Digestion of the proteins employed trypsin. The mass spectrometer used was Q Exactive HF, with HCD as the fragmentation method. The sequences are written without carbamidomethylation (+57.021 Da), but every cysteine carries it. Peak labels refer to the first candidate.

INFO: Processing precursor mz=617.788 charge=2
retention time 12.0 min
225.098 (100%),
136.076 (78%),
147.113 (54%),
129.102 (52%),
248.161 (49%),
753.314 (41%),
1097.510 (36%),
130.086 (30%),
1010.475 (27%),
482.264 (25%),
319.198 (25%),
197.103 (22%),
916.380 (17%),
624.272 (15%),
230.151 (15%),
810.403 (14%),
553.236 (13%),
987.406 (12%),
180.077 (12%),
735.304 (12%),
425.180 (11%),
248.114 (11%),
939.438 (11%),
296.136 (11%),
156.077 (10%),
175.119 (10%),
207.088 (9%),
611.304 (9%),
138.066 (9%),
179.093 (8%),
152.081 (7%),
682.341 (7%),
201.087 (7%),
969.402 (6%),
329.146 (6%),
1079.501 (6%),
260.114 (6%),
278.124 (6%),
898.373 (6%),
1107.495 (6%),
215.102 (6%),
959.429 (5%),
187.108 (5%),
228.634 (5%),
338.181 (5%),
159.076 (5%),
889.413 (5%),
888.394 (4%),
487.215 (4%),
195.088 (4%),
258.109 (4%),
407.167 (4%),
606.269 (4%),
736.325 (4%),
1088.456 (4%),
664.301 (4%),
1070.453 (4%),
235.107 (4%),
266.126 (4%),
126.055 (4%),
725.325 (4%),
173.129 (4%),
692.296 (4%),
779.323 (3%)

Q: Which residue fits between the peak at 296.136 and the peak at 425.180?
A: The spacing comes out at 129.044. That corresponds to glutamate (E), residue mass 129.043.

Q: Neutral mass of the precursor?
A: The value is 1233.561 Da, the product of (m/z − 1.00728) and 2.

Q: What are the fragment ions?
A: 129.102 [y1-H2O]; 130.086 [y1-NH3]; 136.076 [immonium Y]; 147.113 [y1]; 159.076 [int(SA)]; 197.103 [a2]; 201.087 [int(AE)]; 207.088 [b2-H2O]; 225.098 [b2]; 230.151 [y2-H2O]; 235.107 [int(YA)]; 248.161 [y2]; 258.109 [int(AEG)]; 278.124 [b3-H2O]; 296.136 [b3]; 319.198 [y3]; 329.146 [int(AEGA)]; 407.167 [b4-H2O]; 425.180 [b4]; 482.264 [y4]; 553.236 [b6]; 606.269 [b7-H2O]; 611.304 [y5]; 624.272 [b7]; 682.341 [y6]; 725.325 [a8]; 735.304 [b8-H2O]; 753.314 [b8]; 810.403 [y8]; 898.373 [b9-H2O]; 916.380 [b9]; 939.438 [y9]; 969.402 [b10-H2O]; 987.406 [b10]; 1010.475 [y10]; 1070.453 [b11-H2O]; 1079.501 [y11-H2O]; 1088.456 [b11]; 1097.510 [y11]

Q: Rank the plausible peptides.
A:
- HSAEGAAEYATK (99%)

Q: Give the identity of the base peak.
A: mz=225.098; ion=b2; description=the first 2 residues (HS), charge 1+

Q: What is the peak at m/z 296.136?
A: The annotation at m/z 296.136 is b3, which stands for the first 3 residues (HSA), charge 1+.

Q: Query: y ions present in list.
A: y1, y2, y3, y4, y5, y6, y8, y9, y10 and y11.